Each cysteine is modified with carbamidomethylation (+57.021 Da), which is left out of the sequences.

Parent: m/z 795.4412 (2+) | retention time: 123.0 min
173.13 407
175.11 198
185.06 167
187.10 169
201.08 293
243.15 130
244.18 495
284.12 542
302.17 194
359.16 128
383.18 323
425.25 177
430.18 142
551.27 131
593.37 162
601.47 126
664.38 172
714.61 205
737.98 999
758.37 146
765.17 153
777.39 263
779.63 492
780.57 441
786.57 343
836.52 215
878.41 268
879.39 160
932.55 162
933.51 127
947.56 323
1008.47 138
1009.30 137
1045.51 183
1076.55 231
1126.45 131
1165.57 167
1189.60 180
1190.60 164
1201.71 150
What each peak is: a2 173.13, b2 201.08, y2 244.18, b3-H2O 284.12, b3 302.17, y3 359.16, b4-H2O 383.18, y4 430.18, y5 593.37, y7 777.39, prec-H2O^2 786.57, y9 947.56, y10 1076.55, y11 1189.60, y11 M+1 1190.60
Candidate: SLTVLEGLALYADPK
Reliability: 99%
Precursor mass error: -2.1 ppm | Explained intensity: 43% | Cleavages seen: 10 of 14 | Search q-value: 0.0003 | Neutral mass: 1588.868 Da

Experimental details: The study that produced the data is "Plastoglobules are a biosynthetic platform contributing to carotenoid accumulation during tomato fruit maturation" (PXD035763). The sample was obtained from Solanum lycopersicum. The digesting enzyme was trypsin. Data were collected on Orbitrap Exploris 480. Fragment masses are of low resolution, good to about 0.5 m/z.